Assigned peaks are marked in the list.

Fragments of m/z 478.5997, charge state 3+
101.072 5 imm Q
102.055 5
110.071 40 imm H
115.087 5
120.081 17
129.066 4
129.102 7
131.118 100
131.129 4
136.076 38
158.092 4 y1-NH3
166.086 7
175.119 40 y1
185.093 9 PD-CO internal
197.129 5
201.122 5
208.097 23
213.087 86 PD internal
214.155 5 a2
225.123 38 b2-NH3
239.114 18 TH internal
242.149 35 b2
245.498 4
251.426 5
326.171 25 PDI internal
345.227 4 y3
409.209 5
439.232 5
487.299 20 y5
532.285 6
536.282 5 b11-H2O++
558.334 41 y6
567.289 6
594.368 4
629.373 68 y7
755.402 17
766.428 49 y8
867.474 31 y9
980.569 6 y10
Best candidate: IQPDITHAAAAAVR
Posterior probability: 99%
Runners-up: n/a
Modifications: none; Chemical formula: C62H104N20O19; Intensity explained: 66%; Cleavages seen: 9 of 13; Observed mass: 1432.777 Da

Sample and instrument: The sample was sourced from Microbacterium sp. The sample: strain: HG3. Digestion: trypsin. Instrument used: Q Exactive HF.